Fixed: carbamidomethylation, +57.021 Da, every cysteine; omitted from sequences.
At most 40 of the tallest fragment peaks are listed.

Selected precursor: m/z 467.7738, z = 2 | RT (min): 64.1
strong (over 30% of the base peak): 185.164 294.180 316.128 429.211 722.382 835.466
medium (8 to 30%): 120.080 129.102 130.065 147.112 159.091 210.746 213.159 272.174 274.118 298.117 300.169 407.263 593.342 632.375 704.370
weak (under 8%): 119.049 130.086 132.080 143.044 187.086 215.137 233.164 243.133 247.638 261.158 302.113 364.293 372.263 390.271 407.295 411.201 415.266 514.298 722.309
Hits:
1) VLEWIFK, 99%
Modifications: none
Formula: C48H71N9O10
Theoretical neutral mass: 933.5324 Da
Precursor mass error: +0.7 ppm
Share of listed intensity explained: 83%
Observed mass: 933.533 Da
What each peak is: 185.164 is a(2) | 722.382 is y(5) | 294.180 is y(2) | 429.211 is internal LEW | 835.466 is y(6) | 316.128 is internal EW | 213.159 is b(2) | 593.342 is y(4) | 147.112 is y(1) | 159.091 is imm(W) | 407.263 is y(3) | 129.102 is y(1)-H2O | 704.370 is y(5)-H2O | 120.080 is imm(F) | 298.117 is internal EW-H2O | 272.174 is internal WI-CO | 300.169 is internal WI | 411.201 is internal LEW-H2O | 261.158 is internal IF | 130.086 is y(1)-NH3 | 243.133 is internal LE | 233.164 is internal IF-CO | 215.137 is internal LE-CO

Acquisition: Sample species: Actinia fragacea. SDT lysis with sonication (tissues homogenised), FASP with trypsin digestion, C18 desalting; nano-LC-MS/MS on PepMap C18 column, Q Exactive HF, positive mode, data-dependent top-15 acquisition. Experimental condition: extract: SDT buffer protein extract, trypsin digest. Proteins were subjected to digestion with trypsin. Instrument: Q Exactive HF.